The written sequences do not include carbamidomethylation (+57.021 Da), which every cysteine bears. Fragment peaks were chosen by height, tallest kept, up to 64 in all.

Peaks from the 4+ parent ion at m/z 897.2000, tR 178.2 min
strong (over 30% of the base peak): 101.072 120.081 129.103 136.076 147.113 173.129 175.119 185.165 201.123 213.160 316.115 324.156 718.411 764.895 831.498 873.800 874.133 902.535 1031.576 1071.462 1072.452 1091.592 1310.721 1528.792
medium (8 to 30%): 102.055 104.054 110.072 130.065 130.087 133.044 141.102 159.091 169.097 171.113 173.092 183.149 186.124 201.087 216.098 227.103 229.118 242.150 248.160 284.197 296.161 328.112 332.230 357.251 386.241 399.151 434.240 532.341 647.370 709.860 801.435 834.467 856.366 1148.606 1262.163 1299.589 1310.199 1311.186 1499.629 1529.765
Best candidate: TSMCSIQSAPPEPATLKGTVPDDAVEALADSLGKK selected as M+1
Chance of being right: 0.80
Alternatives: TSMCSIQ[+0.9840]SAPPEPATLKGTVPDDAVEALADSLGKK [0.10]
Deamidation and a 13C precursor both add about 1 Da.
Species: Homo sapiens
What each peak is, assuming the first: 101.072 (Imm-Q), 102.055 (Imm-E), 104.054 (Imm-M), 129.103 (y1-H2O), 130.087 (y1-NH3), 133.044 (Imm-C(cam)), 147.113 (y1), 324.156 (internal-PPE), 328.112 (internal-PDD), 332.230 (y3), 386.241 (internal-KGTV), 399.151 (internal-PDDA), 532.341 (y5), 647.370 (y6), 718.411 (y7), 764.895 (y15++), 831.498 (y8), 873.800 (y26+++), 874.133 (y26+++ isotope), 902.535 (y9), 1031.576 (y10), 1091.592 (y22-NH3++), 1148.606 (y23++), 1310.199 (y26++), 1528.792 (y15)

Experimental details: Source organism: Homo sapiens. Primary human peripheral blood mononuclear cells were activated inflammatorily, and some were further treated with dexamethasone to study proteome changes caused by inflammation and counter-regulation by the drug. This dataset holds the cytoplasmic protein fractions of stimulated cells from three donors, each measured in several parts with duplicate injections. Sample conditions: material: peripheral blood mononuclear cells; treatment: inflammatory stimulation; extract: cytoplasmic protein fraction; method: Q Exactive, shotgun LC-MS/MS. Protease: trypsin. The spectra were recorded with HCD fragmentation.